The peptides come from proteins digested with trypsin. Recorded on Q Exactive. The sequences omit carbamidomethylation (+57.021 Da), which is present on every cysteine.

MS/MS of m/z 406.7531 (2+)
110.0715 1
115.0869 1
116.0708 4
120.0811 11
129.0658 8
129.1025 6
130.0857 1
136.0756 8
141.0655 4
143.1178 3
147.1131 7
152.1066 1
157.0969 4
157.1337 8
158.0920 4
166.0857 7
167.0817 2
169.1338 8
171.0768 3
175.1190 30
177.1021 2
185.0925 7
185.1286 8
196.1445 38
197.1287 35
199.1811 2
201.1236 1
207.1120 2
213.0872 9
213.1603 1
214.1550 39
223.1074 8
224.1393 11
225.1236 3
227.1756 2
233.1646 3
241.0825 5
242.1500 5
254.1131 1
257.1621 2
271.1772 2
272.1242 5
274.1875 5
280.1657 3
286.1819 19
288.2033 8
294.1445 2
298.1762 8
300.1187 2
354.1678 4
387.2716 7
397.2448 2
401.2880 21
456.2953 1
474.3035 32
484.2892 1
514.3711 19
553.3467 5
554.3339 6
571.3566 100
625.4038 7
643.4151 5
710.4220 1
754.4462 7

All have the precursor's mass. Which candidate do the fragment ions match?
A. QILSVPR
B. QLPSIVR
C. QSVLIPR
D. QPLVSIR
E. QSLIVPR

B. Matching the b and y ions to the spectrum gives 4 for A, 7 for B, 1 for C, 3 for D and 1 for E.

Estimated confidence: 99%
Identified fragments: int. PS-CO = 157.0969 | y1-NH3+ = 158.0920 | int. PS-H2O = 167.0817 | y1+ = 175.1190 | int. PS = 185.0925 | int. SI = 201.1236 | int. IV = 213.1603 | a2+ = 214.1550 | b2-H2O+ = 224.1393 | b2-NH3+ = 225.1236 | b2+ = 242.1500 | y2-NH3+ = 257.1621 | y2+ = 274.1875 | int. LPS-H2O = 280.1657 | y5++ = 286.1819 | int. LPS = 298.1762 | y3+ = 387.2716 | int. PSIV = 397.2448 | y4-H2O+ = 456.2953 | y4+ = 474.3035 | y5-H2O+ = 553.3467 | y5-NH3+ = 554.3339 | y5+ = 571.3566